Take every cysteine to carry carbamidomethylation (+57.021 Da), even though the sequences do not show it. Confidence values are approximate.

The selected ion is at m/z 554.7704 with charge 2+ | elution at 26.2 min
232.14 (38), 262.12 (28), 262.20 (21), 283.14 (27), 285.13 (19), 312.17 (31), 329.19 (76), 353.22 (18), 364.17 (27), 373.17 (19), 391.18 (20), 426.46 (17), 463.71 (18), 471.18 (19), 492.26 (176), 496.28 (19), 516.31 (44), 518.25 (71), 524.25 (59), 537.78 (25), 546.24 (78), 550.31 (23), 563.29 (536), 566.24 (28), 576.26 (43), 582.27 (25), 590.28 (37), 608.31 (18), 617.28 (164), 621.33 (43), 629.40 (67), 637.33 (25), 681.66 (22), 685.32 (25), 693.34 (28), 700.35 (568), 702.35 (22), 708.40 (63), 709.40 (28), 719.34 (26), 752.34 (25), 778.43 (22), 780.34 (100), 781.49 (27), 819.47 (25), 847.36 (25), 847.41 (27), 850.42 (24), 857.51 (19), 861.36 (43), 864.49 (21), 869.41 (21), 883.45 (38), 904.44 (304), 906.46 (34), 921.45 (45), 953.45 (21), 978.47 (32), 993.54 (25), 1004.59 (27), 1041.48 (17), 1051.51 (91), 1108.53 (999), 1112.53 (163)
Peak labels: {"y2": 232.14, "b3": 262.12, "y3-NH3": 312.17, "y3": 329.19, "b4-H2O": 391.18, "y4": 492.26, "b5": 546.24, "y5": 563.29, "b6": 617.28, "y6": 700.35, "b7": 780.34, "y7": 847.41, "y8": 904.44, "y9": 1051.51, "prec": 1108.53}
Plausible peptides:
1. GFGFHAYPGR	firm
PTMs: none | Molecular formula: C53H69N15O12 | Explained intensity: 67% | Bond coverage: 8 of 9 | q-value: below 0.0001 | Observed mass: 1107.526 Da | Order not fixed by the main ion series: G9-R10

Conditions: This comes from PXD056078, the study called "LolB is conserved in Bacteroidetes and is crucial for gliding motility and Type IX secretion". Sample organism: Flavobacterium johnsoniae. The digestion used trypsin. Mass spectrometer used: timsTOF Pro.